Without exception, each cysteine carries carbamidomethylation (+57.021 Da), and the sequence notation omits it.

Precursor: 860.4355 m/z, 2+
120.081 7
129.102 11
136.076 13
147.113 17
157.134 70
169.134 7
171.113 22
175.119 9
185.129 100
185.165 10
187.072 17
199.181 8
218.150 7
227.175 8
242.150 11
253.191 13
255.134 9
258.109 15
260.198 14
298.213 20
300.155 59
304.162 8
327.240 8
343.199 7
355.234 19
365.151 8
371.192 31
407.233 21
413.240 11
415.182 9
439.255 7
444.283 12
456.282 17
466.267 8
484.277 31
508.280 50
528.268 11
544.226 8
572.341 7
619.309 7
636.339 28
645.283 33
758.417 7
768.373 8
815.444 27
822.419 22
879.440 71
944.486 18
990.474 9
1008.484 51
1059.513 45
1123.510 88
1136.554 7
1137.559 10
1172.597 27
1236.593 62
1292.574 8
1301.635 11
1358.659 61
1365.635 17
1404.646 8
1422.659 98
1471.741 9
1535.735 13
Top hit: ALIGELDEGWQTM[Oxidation]LK
Reliability: very high, 99%
Formula: C76H122N18O25S; Calculated monoisotopic mass: 1718.8549 Da; Precursor mass error: +0.9 ppm; Matched intensity: 84%; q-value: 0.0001; Protein's organism: Synechocystis sp.; Measured neutral mass: 1718.856 Da; Order not shown by the fragments: A1-L2
Fragment ions: 129.102 y1-H2O, 147.113 y1, 157.134 a2, 171.113 int. IG, 185.129 b2, 187.072 int. GE, 199.181 int. LI-CO, 227.175 int. LI, 260.198 y2, 298.213 b3, 300.155 int. IGE, 327.240 a4, 355.234 b4, 407.233 y3, 413.240 int. LIGE, 415.182 int. GELD, 444.283 y4-CH4SO, 456.282 a5, 466.267 b5-H2O, 484.277 b5, 508.280 y4, 572.341 y5-CH4SO, 619.309 y5-NH3, 636.339 y5, 758.417 y6-CH4SO, 768.373 y13^2+, 815.444 y7-CH4SO, 822.419 y6, 879.440 y7, 944.486 y8-CH4SO, 990.474 y8-H2O, 1008.484 y8, 1059.513 y9-CH4SO, 1123.510 y9, 1172.597 y10-CH4SO, 1236.593 y10, 1301.635 y11-CH4SO, 1358.659 y12-CH4SO, 1365.635 y11, 1404.646 y12-H2O, 1422.659 y12, 1471.741 y13-CH4SO, 1535.735 y13

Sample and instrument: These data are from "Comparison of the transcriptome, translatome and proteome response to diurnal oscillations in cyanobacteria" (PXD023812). The origin of the sample is Synechocystis sp. PCC 6803 substr. GT-I. The sample: strain: PCC 6803 substrain GT-I; material: cells; medium: BG-11; setting: turbidostat photobioreactor, artificial day-night light regime, 7% CO2. The digesting enzyme was trypsin. MS instrument: Q Exactive HF | fragmentation: HCD.